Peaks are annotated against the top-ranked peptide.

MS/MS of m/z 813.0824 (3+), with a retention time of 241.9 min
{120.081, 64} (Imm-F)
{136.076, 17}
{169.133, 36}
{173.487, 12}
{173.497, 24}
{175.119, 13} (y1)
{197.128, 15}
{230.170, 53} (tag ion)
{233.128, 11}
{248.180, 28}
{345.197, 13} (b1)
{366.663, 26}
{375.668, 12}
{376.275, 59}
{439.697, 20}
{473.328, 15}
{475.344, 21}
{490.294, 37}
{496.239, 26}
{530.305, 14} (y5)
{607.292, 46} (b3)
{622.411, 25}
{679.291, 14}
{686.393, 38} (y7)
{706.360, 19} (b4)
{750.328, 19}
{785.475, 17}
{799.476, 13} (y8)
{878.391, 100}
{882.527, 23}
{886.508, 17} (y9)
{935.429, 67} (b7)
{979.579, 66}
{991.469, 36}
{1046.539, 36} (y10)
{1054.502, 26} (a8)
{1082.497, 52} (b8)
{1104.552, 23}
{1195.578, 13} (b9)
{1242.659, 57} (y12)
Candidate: [TMT6plex]-DFDVGDGFIPVC[Carbamidomethyl]SLGVAQVGR
How sure: 99%
PTMs: a TMT 6/10/11-plex tag on the N-terminus and carbamidomethylation on C12
Chemical formula: C105[13C]4H170N27[15N]O33S
Precursor mass error: -2.3 ppm
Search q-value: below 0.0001
Neutral mass: 2436.225 Da
Order not shown by the fragments: F2-D3, G5-G7, P10-V11, G15-V16, A17-G20
Further peaks fit a co-eluting peptide: [TMT6plex]-DSC[Carbamidomethyl]SAQILILEPPYFVK[TMT6plex] (3+), giving y1 376.275, y2 475.344, y3 622.411, b4 679.291, b5 750.328, y4 785.475, b6 878.391, y5 882.527, y6 979.579, b7 991.469, b8 1104.552

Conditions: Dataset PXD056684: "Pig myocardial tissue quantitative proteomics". The sample was prepared from Sus scrofa domesticus. The sample: strain: Large White; material: myocardial tissue. The digesting enzyme was trypsin. Run on Orbitrap Fusion, fragmented with HCD.